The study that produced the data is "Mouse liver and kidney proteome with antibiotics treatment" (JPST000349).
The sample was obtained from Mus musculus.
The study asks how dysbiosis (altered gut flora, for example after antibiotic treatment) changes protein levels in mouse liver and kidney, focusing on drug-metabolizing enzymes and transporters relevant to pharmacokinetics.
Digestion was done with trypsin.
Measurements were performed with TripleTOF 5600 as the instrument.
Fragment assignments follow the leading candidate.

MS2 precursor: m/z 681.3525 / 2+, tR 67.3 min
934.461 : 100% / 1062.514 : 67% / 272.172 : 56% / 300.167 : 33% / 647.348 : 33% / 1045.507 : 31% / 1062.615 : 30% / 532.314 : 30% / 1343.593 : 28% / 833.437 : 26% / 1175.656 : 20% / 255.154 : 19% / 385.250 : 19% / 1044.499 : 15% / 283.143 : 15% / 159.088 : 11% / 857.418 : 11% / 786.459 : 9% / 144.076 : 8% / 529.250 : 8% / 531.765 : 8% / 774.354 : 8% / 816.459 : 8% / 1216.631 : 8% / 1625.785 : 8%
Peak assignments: y2 +PR 272.172, y3 +L 385.250, y4 +F 532.314, y5 +D 647.348, y6 +W 833.437, y7 +T 934.461, y8 +Q 1062.514, y8(2+) 531.765, b2 +WL 300.167, y8-18 1044.499, y8-17 1045.507, Imm-W 159.088
Putative IDs:
1. WLQTWDFLPR | high
Modifications: none
Elemental formula: C67H92N16O15
Calculated mass: 1360.6928 Da
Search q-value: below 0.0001
Measured neutral mass: 1360.690 Da
Residues whose order the peaks leave open: W1-L2, P9-R10